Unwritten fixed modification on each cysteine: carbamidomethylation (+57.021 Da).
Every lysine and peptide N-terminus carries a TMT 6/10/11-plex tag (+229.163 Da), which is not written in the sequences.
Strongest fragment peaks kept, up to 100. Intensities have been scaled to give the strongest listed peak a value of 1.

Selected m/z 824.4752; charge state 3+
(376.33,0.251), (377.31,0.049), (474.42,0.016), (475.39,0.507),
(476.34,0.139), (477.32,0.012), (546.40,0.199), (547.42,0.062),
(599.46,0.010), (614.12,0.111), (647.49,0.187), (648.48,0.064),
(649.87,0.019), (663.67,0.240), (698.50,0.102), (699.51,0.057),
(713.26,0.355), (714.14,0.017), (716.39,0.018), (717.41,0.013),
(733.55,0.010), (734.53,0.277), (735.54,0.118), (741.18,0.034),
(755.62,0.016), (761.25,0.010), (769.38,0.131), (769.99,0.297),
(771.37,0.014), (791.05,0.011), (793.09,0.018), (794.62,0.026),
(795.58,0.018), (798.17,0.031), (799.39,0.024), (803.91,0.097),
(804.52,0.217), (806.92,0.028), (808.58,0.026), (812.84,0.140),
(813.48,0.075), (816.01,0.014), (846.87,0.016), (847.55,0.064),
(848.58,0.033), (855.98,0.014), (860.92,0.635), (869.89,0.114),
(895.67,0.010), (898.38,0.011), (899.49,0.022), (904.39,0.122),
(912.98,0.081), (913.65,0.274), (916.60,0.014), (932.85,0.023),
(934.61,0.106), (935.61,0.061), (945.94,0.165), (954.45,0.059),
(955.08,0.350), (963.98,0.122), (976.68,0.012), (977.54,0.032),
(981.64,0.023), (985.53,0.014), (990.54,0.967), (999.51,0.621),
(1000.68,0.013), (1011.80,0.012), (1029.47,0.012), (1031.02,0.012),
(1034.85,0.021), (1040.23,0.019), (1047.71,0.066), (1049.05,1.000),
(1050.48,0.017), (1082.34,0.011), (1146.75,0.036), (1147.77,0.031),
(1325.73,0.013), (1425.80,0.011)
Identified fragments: y1 at 376.33, y1 13C at 377.31, y2 at 475.39, y2 13C at 476.34, y3 at 546.40, y3 13C at 547.42, b9++ at 614.12, y4 at 647.49, y4 13C at 648.48, b10++ at 663.67, b11++ at 713.26, y5 at 734.53, y5 13C at 735.54, b12++ at 769.38, b5 at 794.62, b13-H2O++ at 803.91, b13++ at 812.84, y6 at 847.55, y6 13C at 848.58, b14-H2O++ or b14-NH3++ at 860.92, b14++ at 869.89, b15++ at 912.98, y7 at 934.61, y7 13C at 935.61, b6 at 954.45, b16++ at 963.98, b17++ at 999.51, y8 at 1047.71, b18++ at 1049.05, y9 at 1146.75, y9 13C at 1147.77, b10 at 1325.73
Peptide call: SVHQICSGQVVLSLSTAVK (very strong, 99%)
Mass error: +2.2 ppm; Intensity explained: 64%; Bonds covered: 12 of 18; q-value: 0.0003

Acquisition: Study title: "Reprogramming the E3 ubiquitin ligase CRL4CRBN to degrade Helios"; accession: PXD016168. Taxon: Homo sapiens. Experimental condition: run type: fraction series; strain: Jurkat; material: cells; health: T-cell acute lymphoblastic leukemia cell line; time: 4 hours; tmt channels: vehicle (DMSO) x3, ALV1 1 µM, ALV2 1 µM; fraction: 7. Enzyme: trypsin. Fragmentation by CID; spectra measured on Orbitrap Fusion Lumos. Fragments were measured at unit resolution, so match them within 0.5 m/z.